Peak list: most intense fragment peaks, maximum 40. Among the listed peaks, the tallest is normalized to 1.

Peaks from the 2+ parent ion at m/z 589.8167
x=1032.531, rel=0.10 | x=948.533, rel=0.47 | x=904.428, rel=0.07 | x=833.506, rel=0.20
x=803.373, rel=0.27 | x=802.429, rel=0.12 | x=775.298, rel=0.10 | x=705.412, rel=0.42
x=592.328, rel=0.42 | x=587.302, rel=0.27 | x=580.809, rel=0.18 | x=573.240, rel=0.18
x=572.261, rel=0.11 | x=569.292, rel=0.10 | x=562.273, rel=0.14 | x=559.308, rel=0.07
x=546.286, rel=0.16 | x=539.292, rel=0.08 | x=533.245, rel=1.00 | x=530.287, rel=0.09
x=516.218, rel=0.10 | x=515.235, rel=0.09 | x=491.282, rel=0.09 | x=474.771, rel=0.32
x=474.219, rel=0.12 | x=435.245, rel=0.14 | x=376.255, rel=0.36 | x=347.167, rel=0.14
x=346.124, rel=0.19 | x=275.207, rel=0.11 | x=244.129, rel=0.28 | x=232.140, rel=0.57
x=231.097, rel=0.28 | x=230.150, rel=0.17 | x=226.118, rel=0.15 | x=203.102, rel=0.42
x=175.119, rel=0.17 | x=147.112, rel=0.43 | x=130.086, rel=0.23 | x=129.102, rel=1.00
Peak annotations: y1 147.112; y2 275.207; y3 376.255; y4 491.282; y5 592.328; y6 705.412; y7 833.506; y8 948.533; y8^2 474.771; y9^2 539.292; b2 231.097; b3 346.124; b4 474.219; b5 587.302; b7 803.373; b8 904.428; y1-H2O 129.102; y1-NH3 130.086; y9-H2O^2 530.287; b5-H2O 569.292; a2 203.102; a5 559.308; precursor-H2O^2 580.809; TK internal 230.150; DK internal 244.129
Potential peptides:
- TEDKITDTKK	very strong
Mods: none; Calculated monoisotopic mass: 1177.6190 Da; Mass error: -0.2 ppm; Explained intensity: 67%; Bond coverage: 9 of 9; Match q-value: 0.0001; Protein: Serine/threonine-protein kinase WNK1 (WNK1, Q9H4A3); Position in protein: 1963-1972; Taxon: Homo sapiens; Order not shown by the fragments: none

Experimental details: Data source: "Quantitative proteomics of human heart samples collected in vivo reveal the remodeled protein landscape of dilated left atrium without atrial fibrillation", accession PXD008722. Organism: Homo sapiens. Digestion: trypsin. Spectra from Q Exactive, fragmentation method HCD.